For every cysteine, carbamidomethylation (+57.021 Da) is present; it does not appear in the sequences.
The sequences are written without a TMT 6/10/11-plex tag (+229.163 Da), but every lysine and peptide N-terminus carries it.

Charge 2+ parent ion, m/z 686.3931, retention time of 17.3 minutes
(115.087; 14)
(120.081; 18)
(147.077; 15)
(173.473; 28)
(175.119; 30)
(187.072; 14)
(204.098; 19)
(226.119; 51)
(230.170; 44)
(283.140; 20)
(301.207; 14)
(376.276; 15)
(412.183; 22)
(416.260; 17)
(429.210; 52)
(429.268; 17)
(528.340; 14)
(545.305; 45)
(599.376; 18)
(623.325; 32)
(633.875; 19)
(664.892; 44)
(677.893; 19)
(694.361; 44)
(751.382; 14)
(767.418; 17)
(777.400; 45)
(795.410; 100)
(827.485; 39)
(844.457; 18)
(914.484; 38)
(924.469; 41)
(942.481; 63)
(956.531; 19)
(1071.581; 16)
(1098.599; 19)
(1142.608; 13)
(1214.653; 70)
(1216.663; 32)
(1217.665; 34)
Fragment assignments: 545.305 y5, 230.170 whole tag, 827.485 b6, 175.119 y1, 677.893 parent-NH3++, 956.531 b7, 1098.599 b9, 844.457 y8, 599.376 b4, 416.260 y4, 429.268 b2, 1071.581 y10, 301.207 b1, 528.340 b3
Peptide matches:
* AQVALDEAAVR - 99%
Calculated monoisotopic mass: 1370.7721 Da
Bonds covered: 8 of 10
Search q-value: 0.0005
Protein match: Pre-mRNA-splicing factor SPF27 (CHLRE_17g697350v5, A0A2K3CNP4)
Position in protein: 154-164
Taxon: Chlamydomonas reinhardtii
Neutral mass: 1370.772 Da
Order taken from the database: L5-D6

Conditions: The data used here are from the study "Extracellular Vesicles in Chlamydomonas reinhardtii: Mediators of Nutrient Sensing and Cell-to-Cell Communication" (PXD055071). The sample was prepared from Chlamydomonas reinhardtii. The digesting enzyme was trypsin. Spectra were acquired by HCD fragmentation; the instrument was Orbitrap Fusion.